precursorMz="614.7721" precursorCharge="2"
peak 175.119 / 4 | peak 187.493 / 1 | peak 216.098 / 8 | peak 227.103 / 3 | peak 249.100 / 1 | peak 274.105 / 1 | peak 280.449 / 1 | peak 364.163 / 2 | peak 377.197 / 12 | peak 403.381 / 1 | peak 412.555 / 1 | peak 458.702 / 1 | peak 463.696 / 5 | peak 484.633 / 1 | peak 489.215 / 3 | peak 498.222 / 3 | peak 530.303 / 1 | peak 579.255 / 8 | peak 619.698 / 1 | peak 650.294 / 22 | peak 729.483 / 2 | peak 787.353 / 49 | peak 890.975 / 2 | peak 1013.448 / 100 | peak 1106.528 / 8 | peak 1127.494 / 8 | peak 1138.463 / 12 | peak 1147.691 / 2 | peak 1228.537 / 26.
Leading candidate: TNFSNNNDFR (prob. 90%)
Modifications: none
Formula: C51H73N17O19
Monoisotopic mass: 1227.5269 Da
Precursor error: +2.3 ppm
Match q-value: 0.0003
Protein match: F-box/LRR-repeat protein 5 (Fbxl5, Q8C2S5)
Residues: 32-41
Residues whose order the peaks leave open: F3-F9
Marked peaks:
1013.448  y(8)
1228.537  precursor
216.098  b(2)
1127.494  y(9)
175.119  y(1)
498.222  y(8)-H2O++

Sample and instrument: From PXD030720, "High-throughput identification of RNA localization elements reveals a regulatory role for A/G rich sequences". Source organism: Mus musculus. Recorded for this sample: material: RNA pull-down eluate from differentiated neuronal cell lysate; extract: desthiobiotinylated RNA affinity purification. The digesting enzyme was trypsin. Data were collected on Q Exactive HF. Peaks come from MaxQuant's processed lists, in which most multiply charged fragments are given as 1+.